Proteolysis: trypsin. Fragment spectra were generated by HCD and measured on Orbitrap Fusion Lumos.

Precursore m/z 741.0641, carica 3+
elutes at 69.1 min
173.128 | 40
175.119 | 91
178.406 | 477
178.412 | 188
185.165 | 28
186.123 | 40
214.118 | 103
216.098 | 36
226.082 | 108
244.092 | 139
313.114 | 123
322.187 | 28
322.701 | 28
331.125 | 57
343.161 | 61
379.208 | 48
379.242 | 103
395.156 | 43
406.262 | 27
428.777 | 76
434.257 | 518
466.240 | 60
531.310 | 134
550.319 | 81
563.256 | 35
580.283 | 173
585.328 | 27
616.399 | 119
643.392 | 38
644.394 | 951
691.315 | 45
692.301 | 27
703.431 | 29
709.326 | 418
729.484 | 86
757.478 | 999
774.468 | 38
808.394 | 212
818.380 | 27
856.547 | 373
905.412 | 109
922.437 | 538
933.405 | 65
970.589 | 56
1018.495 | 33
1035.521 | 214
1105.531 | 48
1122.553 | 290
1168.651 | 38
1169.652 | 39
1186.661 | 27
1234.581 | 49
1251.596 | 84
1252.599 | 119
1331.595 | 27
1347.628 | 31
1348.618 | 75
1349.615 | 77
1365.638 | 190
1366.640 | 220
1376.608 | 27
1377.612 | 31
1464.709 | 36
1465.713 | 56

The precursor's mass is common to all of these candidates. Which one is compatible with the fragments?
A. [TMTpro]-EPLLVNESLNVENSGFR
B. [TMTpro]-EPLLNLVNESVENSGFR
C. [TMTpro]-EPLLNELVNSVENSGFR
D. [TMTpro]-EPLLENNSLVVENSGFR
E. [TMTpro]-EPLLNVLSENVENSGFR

A. Ion matches (b and y): 20 for A, 12 for B, 12 for C, 12 for D and 15 for E.

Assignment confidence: very high
Peak annotations: 175.119 = y1 | 186.123 = internal-VN-CO | 214.118 = internal-VN | 216.098 = internal-NE-CO | 226.082 = internal-NE-H2O | 244.092 = internal-NE | 313.114 = internal-NES-H2O | 322.187 = y2 | 331.125 = internal-NES | 343.161 = internal-VNE | 379.208 = y3 | 406.262 = a1 | 434.257 = b1 | 466.240 = y4 | 531.310 = b2 | 563.256 = y5-NH3 | 580.283 = y5 | 616.399 = a3 | 644.394 = b3 | 691.315 = y6-H2O | 692.301 = y6-NH3 | 709.326 = y6 | 729.484 = a4 | 757.478 = b4 | 808.394 = y7 | 856.547 = b5 | 905.412 = y8-NH3 | 922.437 = y8 | 970.589 = b6 | 1018.495 = y9-NH3 | 1035.521 = y9 | 1105.531 = y10-NH3 | 1122.553 = y10 | 1168.651 = b8-H2O | 1169.652 = b8-H2O isotope | 1186.661 = b8 | 1251.596 = y11 | 1252.599 = y11 isotope | 1347.628 = y12-H2O | 1348.618 = y12-NH3 | 1349.615 = y12-NH3 isotope | 1365.638 = y12 | 1366.640 = y12 isotope | 1464.709 = y13 | 1465.713 = y13 isotope